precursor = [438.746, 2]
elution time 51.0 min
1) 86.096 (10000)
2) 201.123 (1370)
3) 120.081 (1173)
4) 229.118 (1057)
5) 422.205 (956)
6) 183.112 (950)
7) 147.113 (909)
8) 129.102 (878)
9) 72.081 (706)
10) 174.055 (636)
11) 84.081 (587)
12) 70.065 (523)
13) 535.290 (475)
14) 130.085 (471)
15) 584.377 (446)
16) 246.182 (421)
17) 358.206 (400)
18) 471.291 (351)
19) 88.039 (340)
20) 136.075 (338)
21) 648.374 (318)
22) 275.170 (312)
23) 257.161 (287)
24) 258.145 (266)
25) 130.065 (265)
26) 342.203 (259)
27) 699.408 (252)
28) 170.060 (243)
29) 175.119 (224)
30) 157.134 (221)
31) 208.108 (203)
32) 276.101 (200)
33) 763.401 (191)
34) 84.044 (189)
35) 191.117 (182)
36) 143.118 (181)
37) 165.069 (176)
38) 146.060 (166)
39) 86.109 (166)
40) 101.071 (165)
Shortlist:
#1 LDLLM[+15.9949]QK (99%)
PTMs: oxidation on M5
Formula: C38H69N9O12S
Calculated mass: 875.4786 Da
Source protein: ATP-dependent RNA helicase DDX24 (DDX24, Q9GZR7)
Taxon: Homo sapiens
Observed mass: 875.477 Da
Assigned peaks:
1) 86.096 (10000) <immonium L/I>
2) 201.123 (1370) <a2>
3) 120.081 (1173) <none>
4) 229.118 (1057) <b2>
5) 422.205 (956) <y3>
6) 183.112 (950) <none>
7) 147.113 (909) <y1>
8) 129.102 (878) <y1-H2O>
9) 72.081 (706) <none>
10) 174.055 (636) <none>
11) 84.081 (587) <immonium K-NH3>
12) 70.065 (523) <none>
13) 535.290 (475) <y4>
14) 130.085 (471) <y1-NH3>
15) 584.377 (446) <y5-CH4SO>
16) 246.182 (421) <none>
17) 358.206 (400) <y3-CH4SO>
18) 471.291 (351) <y4-CH4SO>
19) 88.039 (340) <immonium D>
20) 136.075 (338) <none>
21) 648.374 (318) <y5>
22) 275.170 (312) <y2>
23) 257.161 (287) <y2-H2O>
24) 258.145 (266) <y2-NH3>
25) 130.065 (265) <none>
26) 342.203 (259) <b3>
27) 699.408 (252) <none>
28) 170.060 (243) <none>
29) 175.119 (224) <none>
30) 157.134 (221) <none>
31) 208.108 (203) <none>
32) 276.101 (200) <int(M[+15.9949]Q)>
33) 763.401 (191) <y6>
34) 84.044 (189) <immonium Q-NH3>
35) 191.117 (182) <none>
36) 143.118 (181) <none>
37) 165.069 (176) <none>
38) 146.060 (166) <none>
39) 86.109 (166) <none>
40) 101.071 (165) <immonium Q>

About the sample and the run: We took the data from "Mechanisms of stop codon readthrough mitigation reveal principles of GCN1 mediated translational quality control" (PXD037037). The study covers Caenorhabditis elegans and Homo sapiens. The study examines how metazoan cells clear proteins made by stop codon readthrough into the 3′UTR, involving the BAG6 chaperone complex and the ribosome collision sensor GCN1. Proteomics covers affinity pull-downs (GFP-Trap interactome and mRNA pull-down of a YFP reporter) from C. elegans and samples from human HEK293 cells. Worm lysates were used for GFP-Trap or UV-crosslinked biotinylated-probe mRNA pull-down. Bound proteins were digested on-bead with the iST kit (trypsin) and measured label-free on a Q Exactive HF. The sample was digested using trypsin. Instrument and fragmentation method: Q Exactive HF, HCD.